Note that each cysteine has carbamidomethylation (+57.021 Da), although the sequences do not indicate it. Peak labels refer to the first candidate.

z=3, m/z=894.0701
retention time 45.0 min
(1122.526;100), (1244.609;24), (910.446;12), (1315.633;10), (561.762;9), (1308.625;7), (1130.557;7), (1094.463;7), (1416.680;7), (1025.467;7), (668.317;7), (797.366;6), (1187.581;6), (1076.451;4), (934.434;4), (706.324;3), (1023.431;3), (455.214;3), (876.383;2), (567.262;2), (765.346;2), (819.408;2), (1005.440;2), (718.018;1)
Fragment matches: 567.26 [y4], 668.32 [y5], 797.37 [y6], 910.45 [y7], 1025.47 [y8], 1122.53 [y9], 561.76 [y9²⁺], 1308.63 [y11], 765.35 [b7], 1023.43 [b9], 1094.46 [b10], 876.38 [b8-H2O], 1076.45 [b10-H2O], 455.21 [int PDLE]
Proposed sequence: FDSSTNLEEAFMSVPDLETMNFR, high
Precursor error: +1.9 ppm
Share of listed intensity explained: 72%
Bonds covered: 10 of 22
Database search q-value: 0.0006
Order not shown by the fragments: F1-L7, F11-M12, S13-V14, M20-R23
Likely also present: ELETAGGPVDLTDDLDK (2+, m/z 894.43): 706.32 [y6], 819.41 [y7], 934.43 [y8], 1130.56 [y10], 1187.58 [y11], 1244.61 [y12], 1315.63 [y13], 1416.68 [y14]

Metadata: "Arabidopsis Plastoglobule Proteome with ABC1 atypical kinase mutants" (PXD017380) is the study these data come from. The sample material stems from Arabidopsis thaliana. Experimental condition: strain: Col-0; time: 2.5 weeks growth; medium: soil, 16 hour photoperiod. The enzyme used for digestion was trypsin. Recorded on Q Exactive.